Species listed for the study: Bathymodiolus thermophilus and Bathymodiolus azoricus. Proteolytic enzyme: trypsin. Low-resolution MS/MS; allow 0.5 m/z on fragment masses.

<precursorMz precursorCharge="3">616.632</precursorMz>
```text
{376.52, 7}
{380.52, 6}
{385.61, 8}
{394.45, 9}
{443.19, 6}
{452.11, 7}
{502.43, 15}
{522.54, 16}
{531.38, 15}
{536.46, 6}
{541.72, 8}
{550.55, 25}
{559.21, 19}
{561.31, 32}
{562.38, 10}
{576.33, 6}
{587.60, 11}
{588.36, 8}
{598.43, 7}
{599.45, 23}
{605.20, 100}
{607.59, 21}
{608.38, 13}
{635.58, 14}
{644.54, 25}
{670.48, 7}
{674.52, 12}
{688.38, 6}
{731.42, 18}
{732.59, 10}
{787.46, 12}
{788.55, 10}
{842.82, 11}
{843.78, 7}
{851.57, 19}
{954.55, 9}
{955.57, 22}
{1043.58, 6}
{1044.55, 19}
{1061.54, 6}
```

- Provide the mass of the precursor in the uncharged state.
  Take the m/z, subtract 1.00728, multiply what remains by 3, and you get 1846.874 Da.

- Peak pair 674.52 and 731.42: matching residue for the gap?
  Gap of 56.90 observed, consistent with residue mass 57.02 for glycine (G).

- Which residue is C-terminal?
  Lysine, i.e. K.

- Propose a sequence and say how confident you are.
  NRTDNSVDTNGINSNVK (confident)

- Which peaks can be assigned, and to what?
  [(394.45, "b7^2+"), (452.11, "b8^2+"), (502.43, "b9^2+"), (522.54, "y10-H2O^2+"), (531.38, "y10^2+"), (550.55, "b10-H2O^2+"), (559.21, "b10^2+"), (561.31, "y5"), (562.38, "y5 isotope"), (635.58, "b12-H2O^2+"), (644.54, "b12^2+"), (670.48, "b6-H2O"), (674.52, "y6"), (688.38, "b6"), (731.42, "y7"), (732.59, "y7 isotope"), (787.46, "b7"), (851.57, "b16^2+"), (1043.58, "y10-H2O"), (1044.55, "y10-NH3"), (1061.54, "y10")]